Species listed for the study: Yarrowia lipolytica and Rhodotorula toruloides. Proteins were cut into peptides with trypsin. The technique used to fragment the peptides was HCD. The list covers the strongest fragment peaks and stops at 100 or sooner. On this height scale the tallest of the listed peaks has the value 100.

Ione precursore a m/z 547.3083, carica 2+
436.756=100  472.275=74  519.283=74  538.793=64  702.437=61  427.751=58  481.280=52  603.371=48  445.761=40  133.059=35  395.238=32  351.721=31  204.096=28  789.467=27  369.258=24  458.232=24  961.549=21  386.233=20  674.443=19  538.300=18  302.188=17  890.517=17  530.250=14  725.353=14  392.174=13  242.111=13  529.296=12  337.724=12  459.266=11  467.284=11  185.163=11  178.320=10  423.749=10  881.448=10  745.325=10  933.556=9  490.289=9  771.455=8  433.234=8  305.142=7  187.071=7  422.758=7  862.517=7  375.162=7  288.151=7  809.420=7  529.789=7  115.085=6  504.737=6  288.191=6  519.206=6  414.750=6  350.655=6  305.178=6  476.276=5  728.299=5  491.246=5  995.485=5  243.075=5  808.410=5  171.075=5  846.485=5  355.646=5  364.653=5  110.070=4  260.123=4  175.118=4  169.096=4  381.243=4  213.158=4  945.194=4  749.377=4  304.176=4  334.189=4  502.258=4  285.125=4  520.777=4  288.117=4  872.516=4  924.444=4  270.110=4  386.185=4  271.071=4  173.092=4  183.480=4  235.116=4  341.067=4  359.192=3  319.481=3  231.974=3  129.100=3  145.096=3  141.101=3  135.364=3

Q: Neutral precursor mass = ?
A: It is 1092.602 Da, since (m/z − 1.00728) × 2 gives that value.

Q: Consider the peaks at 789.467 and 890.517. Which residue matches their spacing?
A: It works out to 101.050, which fits threonine (T) (residue mass 101.048).

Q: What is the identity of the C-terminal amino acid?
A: Asparagine [N].

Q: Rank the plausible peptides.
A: LVRPHVSTAN
Certainty: secure

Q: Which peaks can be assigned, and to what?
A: y1 +N (133.059) | y2 +A (204.096) | y3 +T (305.142) | y4 +S (392.174) | y5 +V (491.246) | y7 +PH (725.353) | y8 +R (881.448) | b2 +LV (213.158) | b3 +R (369.258) | b5 +PH (603.371) | b5^2+ (302.188) | b6 +V (702.437) | b6^2+ (351.721) | b7 +S (789.467) | b7^2+ (395.238) | b8 +T (890.517) | b8^2+ (445.761) | b9 +A (961.549) | b9^2+ (481.280) | y2-NH3 (187.071) | y3-NH3 (288.117) | b7-H2O (771.455) | b7-H2O^2+ (386.233) | b8-H2O^2+ (436.756) | b9-H2O^2+ (472.275) | a2 (185.163) | a6 (674.443) | a8 (862.517) | a9 (933.556) | precursor-H2O^2+ (538.300) | precursor-NH3^2+ (538.793) | internal TA-CO (145.096) | internal TA (173.092) | internal PH (235.116) | internal STA-H2O (242.111) | internal STA (260.123) | internal VST (288.151) | internal VSTA (359.192) | internal VRPH (490.289) | Imm-H (110.070)

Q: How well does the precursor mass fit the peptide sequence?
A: Error in ppm: -1.8 (calculated m/z 547.3093).

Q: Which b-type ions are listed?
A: b2, b3, b5, b6, b7, b8 and b9.